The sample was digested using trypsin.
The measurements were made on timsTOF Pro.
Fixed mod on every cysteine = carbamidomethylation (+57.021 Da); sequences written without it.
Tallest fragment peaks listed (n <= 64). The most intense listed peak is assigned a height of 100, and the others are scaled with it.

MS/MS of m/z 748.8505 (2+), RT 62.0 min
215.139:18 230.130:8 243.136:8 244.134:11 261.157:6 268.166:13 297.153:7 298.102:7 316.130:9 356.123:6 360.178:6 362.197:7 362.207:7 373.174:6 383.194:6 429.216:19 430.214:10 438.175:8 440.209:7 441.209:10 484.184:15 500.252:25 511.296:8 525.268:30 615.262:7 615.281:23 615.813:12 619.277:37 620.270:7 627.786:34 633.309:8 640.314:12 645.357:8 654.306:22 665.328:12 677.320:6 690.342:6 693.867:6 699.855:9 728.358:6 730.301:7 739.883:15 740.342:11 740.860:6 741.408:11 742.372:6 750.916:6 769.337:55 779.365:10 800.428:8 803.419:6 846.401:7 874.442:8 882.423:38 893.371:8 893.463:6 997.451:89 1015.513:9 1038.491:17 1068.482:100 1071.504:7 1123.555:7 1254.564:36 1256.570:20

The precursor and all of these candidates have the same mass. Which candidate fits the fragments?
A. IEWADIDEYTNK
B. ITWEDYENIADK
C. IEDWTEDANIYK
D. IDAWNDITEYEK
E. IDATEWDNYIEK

A

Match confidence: near certain, 99%
Fragment matches: 215.139 a2+; 243.136 b2+; 244.134 y2-NH3+; 261.157 y2+; 316.130 int EW; 362.207 y3+; 429.216 b3+; 500.252 b4+; 525.268 y4+; 615.281 b5+; 619.277 y10-NH3++; 627.786 y10++; 654.306 y5+; 728.358 b6+; 740.342 parent-NH3++; 769.337 y6+; 882.423 y7+; 997.451 y8+; 1068.482 y9+; 1254.564 y10+